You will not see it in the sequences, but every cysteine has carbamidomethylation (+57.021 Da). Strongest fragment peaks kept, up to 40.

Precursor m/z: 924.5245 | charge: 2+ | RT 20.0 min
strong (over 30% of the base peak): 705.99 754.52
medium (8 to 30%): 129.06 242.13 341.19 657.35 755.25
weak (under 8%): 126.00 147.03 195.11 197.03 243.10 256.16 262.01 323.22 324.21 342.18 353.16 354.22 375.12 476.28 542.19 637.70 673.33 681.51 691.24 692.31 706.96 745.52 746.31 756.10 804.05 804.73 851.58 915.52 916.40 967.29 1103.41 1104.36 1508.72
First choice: LKVPPPIHQFSQTLDK [99%]
Modifications: none | Calculated monoisotopic mass: 1847.0305 Da | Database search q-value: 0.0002 | Source protein: Large ribosomal subunit protein eL8 (RpL7A, P46223) | Residues: 79-94 | Organism: Drosophila melanogaster | Observed mass: 1847.034 Da
Assignments: 147.03 (y1) | 262.01 (y2) | 375.12 (y3) | 476.28 (y4) | 691.24 (y6) | 1103.41 (y9) | 657.35 (y11++) | 705.99 (y12++) | 754.52 (y13++) | 804.05 (y14++) | 242.13 (b2) | 341.19 (b3) | 745.52 (b7) | 851.58 (b15++) | 129.06 (y1-H2O) | 323.22 (b3-H2O) | 1104.36 (y9 M+1)

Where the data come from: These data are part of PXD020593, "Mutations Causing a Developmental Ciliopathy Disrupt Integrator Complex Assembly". The study covers Drosophila melanogaster and Homo sapiens. Sample details: strain: S2. Digestion protease: trypsin. MS instrument: Orbitrap Fusion. Fragment tolerance: 0.5 m/z.